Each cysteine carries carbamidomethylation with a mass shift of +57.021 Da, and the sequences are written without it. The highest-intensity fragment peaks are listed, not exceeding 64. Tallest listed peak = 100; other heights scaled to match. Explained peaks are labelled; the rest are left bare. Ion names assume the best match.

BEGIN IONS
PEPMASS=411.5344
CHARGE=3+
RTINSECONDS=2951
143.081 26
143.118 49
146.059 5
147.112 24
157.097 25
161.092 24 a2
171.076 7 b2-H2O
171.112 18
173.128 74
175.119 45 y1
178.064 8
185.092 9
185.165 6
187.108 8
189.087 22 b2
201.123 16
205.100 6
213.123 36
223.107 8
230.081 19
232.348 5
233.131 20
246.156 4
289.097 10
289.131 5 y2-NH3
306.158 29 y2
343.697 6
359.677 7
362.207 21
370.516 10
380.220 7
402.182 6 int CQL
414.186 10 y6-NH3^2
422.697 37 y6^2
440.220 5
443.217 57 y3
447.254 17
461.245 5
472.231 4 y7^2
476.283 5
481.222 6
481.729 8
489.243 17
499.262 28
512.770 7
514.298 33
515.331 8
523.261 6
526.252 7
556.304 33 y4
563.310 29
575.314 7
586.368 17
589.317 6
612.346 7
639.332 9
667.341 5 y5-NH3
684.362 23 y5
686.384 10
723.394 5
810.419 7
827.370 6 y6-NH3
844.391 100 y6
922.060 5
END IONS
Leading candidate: STTVCQLHMR (prob. 99%)
Elemental formula: C49H85N17O16S2 | Calculated monoisotopic mass: 1231.5802 Da | Explained intensity: 38% | Bonds covered: 8 of 9 | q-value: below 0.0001 | Order not fixed by the main ion series: S1-T2

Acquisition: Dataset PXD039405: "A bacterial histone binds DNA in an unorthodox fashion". Experimental condition: organism: Bdellovibrio bacteriovorus; material: cells; extract: whole cell extract; method: Q Exactive, HCD, 120 min gradient. Peptides were produced with trypsin as the protease. The method of fragmentation was HCD.